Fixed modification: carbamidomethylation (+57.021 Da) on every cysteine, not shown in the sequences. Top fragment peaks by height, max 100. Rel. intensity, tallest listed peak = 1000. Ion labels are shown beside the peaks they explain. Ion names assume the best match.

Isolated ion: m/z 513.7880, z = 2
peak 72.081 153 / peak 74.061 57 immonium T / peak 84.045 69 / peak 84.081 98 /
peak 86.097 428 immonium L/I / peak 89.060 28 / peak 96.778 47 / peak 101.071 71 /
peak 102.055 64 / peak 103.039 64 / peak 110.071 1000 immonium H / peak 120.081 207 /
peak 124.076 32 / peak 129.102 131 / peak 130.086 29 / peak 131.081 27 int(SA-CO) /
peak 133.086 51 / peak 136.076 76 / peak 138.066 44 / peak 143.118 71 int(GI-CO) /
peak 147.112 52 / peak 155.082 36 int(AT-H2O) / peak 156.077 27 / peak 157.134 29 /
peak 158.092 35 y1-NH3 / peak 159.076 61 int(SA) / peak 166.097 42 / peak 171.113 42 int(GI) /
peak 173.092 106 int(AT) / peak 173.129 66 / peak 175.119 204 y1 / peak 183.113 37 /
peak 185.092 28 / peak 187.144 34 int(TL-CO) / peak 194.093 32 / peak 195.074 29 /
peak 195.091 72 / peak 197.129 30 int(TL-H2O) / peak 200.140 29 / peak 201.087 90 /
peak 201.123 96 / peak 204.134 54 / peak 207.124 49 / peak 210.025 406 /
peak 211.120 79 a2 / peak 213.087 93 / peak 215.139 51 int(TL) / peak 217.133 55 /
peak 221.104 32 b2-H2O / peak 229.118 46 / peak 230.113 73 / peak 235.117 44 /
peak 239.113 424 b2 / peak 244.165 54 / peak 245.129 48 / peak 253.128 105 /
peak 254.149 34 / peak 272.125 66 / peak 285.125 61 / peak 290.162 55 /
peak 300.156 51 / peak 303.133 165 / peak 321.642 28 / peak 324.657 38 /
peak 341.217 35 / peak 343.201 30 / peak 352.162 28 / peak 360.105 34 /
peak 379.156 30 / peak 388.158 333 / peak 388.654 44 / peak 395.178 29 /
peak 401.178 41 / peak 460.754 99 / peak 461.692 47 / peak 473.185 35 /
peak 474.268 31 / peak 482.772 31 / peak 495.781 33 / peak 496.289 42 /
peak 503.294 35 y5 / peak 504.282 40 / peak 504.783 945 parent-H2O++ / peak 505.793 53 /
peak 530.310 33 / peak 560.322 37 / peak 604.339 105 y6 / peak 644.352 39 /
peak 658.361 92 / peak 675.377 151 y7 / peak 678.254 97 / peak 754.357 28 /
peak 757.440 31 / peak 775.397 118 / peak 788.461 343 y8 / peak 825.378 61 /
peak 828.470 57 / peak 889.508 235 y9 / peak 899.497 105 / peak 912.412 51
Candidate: HTLATSAGIR
How sure: very strong, 99%
PTMs: none
Precursor error: -0.3 ppm
Share of listed intensity explained: 47%
Order not fixed by the main ion series: S6-I9

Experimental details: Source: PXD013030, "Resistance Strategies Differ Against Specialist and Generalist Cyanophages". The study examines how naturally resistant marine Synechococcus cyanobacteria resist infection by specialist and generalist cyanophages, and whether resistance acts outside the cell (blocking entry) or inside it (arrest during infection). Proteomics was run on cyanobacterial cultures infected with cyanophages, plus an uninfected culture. Recorded for this sample: organism: Synechococcus; treatment: cyanophage infection. Digestion enzyme: trypsin. Setup: Q Exactive, HCD.